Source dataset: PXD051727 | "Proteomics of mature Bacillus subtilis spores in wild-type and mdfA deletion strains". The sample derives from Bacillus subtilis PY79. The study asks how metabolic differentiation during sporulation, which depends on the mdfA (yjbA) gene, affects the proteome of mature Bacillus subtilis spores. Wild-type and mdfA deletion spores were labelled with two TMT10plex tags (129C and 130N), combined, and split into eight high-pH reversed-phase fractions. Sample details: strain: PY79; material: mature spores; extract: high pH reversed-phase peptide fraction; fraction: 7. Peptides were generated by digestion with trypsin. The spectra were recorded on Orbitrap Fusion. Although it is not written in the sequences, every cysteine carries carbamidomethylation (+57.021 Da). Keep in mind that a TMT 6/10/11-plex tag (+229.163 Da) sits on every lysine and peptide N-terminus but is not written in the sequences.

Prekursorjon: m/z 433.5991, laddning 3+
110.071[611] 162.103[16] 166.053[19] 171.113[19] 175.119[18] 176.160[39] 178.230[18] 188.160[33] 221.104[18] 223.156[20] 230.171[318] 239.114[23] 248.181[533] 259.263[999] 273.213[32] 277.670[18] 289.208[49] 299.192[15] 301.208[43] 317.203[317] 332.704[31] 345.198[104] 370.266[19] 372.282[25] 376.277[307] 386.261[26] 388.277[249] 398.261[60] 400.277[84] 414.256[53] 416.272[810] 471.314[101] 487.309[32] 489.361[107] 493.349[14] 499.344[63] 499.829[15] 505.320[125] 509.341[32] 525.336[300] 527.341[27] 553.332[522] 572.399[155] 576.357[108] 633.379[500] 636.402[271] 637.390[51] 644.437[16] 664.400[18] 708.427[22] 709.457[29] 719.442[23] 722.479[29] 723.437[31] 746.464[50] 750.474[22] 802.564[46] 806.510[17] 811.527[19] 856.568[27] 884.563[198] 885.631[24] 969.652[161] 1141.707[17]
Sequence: SVHIGAEK, 0.99
Modifications: only the fixed ones | Chemical formula: C52[13C]8H101N13[15N]2O16 | Bonds covered: 7 of 7 | Neutral mass: 1297.775 Da | Residues the ladder does not order: none
Identified fragments: y1 = 376.277, y2 = 505.320, y3 = 576.357, y4 = 633.379, y5 = 746.464, b1 = 317.203, b2 = 416.272, b3 = 553.332, b5 = 723.437, y2-H2O = 487.309, b2-H2O = 398.261, a1 = 289.208, a2 = 388.277, a3 = 525.336, int(IG) = 171.113, immonium H = 110.071, whole tag = 230.171